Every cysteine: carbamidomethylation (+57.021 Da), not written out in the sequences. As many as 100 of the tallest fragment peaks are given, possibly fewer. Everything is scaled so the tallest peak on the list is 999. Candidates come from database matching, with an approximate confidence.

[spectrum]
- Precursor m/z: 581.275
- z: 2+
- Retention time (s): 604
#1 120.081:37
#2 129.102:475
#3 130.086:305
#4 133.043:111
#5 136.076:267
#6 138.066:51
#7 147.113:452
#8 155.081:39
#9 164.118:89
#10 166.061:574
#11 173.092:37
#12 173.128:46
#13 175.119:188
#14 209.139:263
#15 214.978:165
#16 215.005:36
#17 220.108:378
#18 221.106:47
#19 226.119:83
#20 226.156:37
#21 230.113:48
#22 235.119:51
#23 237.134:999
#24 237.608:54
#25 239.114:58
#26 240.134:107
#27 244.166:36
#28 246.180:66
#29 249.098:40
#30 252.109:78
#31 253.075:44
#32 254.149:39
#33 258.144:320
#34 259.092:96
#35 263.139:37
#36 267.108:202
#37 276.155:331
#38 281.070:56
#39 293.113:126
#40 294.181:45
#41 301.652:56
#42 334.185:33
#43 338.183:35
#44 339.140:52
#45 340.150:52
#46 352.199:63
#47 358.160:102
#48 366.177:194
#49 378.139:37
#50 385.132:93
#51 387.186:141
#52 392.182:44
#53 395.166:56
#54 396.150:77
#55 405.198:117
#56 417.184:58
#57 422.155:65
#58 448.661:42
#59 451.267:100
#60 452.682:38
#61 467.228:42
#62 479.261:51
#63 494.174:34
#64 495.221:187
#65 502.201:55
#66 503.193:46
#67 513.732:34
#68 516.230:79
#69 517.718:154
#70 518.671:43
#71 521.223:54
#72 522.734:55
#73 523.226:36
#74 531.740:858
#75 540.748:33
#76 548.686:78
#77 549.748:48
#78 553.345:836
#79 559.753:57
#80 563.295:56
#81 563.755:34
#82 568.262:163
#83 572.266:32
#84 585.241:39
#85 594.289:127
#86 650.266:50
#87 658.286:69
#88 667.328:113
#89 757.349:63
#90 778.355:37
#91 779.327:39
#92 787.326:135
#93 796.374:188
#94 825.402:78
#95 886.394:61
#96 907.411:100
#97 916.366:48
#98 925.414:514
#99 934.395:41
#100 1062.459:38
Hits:
#1 VHEEVYEEK | near certain, 99%
PTMs: none
Molecular formula: C51H76N12O19
Theoretical neutral mass: 1160.5350 Da
Share of listed intensity explained: 58%
Backbone bonds with an ion: 8 of 8
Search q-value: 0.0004
Source protein: Seminal vesicle secretory protein 6 (Svs6, Q64356)
Protein's organism: Mus musculus
Peptide ends: one end was not made by the enzyme
Order taken from the database: none
Explained peaks:
- 129.102: y1-18
- 130.086: y1-17
- 136.076: imm Y
- 147.113: y1
- 209.139: a2
- 237.134: b2
- 239.114: internal HE-28
- 249.098: internal HE-18
- 258.144: y2-18
- 259.092: internal EE
- 263.139: internal VY
- 267.108: internal HE
- 276.155: y2
- 293.113: internal YE
- 338.183: a3
- 340.150: internal EEV-18
- 358.160: internal EEV
- 366.177: b3
- 378.139: internal HEE-18
- 387.186: y3-18
- 392.182: internal EVY
- 396.150: internal HEE
- 405.198: y3
- 422.155: internal YEE
- 467.228: a4
- 495.221: b4
- 521.223: internal EEVY
- 522.734: y8-18^2
- 523.226: y8-17^2
- 531.740: y8^2
- 568.262: y4
- 572.266: parent-18^2
- 594.289: b5
- 667.328: y5
- 757.349: b6
- 778.355: y6-18
- 796.374: y6
- 886.394: b7
- 907.411: y7-18
- 925.414: y7

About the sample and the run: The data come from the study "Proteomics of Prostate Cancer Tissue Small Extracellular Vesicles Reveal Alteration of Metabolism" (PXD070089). Taxonomy: Mus musculus. Sample details: material: prostate tissue small extracellular vesicles; extract: ultracentrifugation with iodixanol density cushion. Proteins were cut into peptides with trypsin. Measured on Q Exactive HF (HCD).